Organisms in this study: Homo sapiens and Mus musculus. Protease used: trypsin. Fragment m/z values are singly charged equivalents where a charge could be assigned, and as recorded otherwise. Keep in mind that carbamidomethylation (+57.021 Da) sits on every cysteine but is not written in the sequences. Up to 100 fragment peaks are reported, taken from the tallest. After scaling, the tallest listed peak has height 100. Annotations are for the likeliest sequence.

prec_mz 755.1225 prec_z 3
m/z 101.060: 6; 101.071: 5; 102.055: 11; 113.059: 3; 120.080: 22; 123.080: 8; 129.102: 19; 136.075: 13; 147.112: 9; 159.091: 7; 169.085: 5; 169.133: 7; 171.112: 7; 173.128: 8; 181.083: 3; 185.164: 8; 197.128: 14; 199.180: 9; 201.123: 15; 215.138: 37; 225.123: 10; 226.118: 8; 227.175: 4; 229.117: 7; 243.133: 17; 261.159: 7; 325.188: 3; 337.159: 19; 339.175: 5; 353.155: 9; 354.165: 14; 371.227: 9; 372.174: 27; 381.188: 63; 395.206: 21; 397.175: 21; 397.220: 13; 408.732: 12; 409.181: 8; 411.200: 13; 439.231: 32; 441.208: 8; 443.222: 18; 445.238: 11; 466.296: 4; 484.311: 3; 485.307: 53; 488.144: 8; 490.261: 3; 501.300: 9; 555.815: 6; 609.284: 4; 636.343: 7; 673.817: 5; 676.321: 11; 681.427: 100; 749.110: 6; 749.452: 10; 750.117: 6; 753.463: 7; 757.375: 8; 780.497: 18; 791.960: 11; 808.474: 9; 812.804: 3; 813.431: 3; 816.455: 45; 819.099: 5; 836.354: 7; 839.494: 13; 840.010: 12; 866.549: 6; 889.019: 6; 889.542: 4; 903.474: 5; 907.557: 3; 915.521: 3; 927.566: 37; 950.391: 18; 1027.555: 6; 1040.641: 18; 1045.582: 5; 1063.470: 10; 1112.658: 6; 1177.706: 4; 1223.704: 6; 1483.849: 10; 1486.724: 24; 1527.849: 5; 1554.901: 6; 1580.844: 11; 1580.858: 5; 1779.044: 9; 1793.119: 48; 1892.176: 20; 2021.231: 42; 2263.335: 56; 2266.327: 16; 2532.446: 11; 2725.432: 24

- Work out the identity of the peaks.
  147.112	y1
485.307	y4
681.427	y6
780.497	y7
927.566	y8
1040.641	y9
1793.119	y17
1892.176	y18
2021.231	y19
243.133	b2
372.174	b3
555.815	b11++
1223.704	b12
1483.849	b14
791.960	b15++
1779.044	b17
129.102	y1-H2O
371.227	y3-NH3
225.123	b2-H2O
354.165	b3-H2O
102.055	a1
215.138	a2
749.110	p-H2O+++
749.452	p-NH3+++
2263.335	p
169.133	VP-CO internal
197.128	VP internal
199.180	II-CO internal
201.123	EV-CO internal
226.118	PQ internal
227.175	II internal
229.117	EV internal
261.159	IF internal
325.188	VPQ internal
101.071	imm Q
120.080	imm F

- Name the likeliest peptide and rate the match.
  1. EIEVGGGRKAIIIFVPVPQLK - confident, 99%

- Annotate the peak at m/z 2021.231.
  Identity of m/z 2021.231: y19 - the last 19 residues (EVGGGRKAIIIFVPVPQLK), charge 1+.

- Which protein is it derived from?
  Small ribosomal subunit protein eS7 (RPS7, P62081, Homo sapiens), residues 50 to 70.

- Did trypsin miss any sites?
  Number missed: 2, directly after R8 and K9.